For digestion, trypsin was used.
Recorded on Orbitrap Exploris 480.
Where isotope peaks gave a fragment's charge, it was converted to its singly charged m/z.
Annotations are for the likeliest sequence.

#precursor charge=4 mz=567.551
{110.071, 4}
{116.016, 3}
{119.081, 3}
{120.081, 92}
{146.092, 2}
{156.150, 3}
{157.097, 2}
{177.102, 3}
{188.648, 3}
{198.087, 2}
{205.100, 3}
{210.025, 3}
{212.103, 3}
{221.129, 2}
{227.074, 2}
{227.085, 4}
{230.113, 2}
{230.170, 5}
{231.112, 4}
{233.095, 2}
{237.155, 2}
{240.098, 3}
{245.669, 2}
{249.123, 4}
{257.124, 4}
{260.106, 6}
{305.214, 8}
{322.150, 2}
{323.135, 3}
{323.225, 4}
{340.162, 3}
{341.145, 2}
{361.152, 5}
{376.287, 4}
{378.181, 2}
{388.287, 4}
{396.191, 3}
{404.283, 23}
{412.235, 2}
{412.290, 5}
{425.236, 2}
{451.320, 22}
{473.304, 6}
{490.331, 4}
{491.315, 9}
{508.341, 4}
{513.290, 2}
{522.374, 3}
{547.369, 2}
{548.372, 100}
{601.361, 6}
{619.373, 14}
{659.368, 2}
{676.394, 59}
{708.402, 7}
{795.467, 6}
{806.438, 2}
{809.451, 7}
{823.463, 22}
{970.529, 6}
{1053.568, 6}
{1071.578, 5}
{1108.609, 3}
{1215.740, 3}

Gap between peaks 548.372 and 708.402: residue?
They sit 160.030 apart, and that matches cysteine (C) with carbamidomethylation (residue mass 160.031).

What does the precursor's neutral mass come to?
2266.175 Da, i.e. (m/z − 1.00728) × 4.

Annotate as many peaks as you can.
451.320 = y(1); 548.372 = y(2); 708.402 = y(3); 809.451 = y(4); 404.283 = b(1); 491.315 = b(2); 619.373 = b(3); 676.394 = b(4); 823.463 = b(5); 970.529 = b(6); 1071.578 = b(7); 473.304 = b(2)-H2O; 601.361 = b(3)-H2O; 659.368 = b(4)-NH3; 806.438 = b(5)-NH3; 1053.568 = b(7)-H2O; 376.287 = a(1); 795.467 = a(5); 205.100 = int. TM-CO; 212.103 = int. QT-H2O; 221.129 = int. FT-CO; 230.113 = int. QT; 231.112 = int. FT-H2O; 233.095 = int. TM; 249.123 = int. FT; 257.124 = int. QQ; 260.106 = int. MQ; 361.152 = int. TMQ; 378.181 = int. FFT-H2O; 396.191 = int. FFT; 120.081 = F immonium; 305.214 = cleaved tag

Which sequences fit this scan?
* (tmtpro)-VSQGFFTMQQTC(cam)PK(tmtpro) | firm

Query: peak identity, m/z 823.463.
m/z 823.463 is labelled b(5), which refers to the first 5 residues (VSQGF), charge 1+.

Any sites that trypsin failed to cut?
Missed cleavages: none.

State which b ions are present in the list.
b1, b2, b3, b4, b5, b6 and b7.

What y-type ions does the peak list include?
y1, y2, y3 and y4.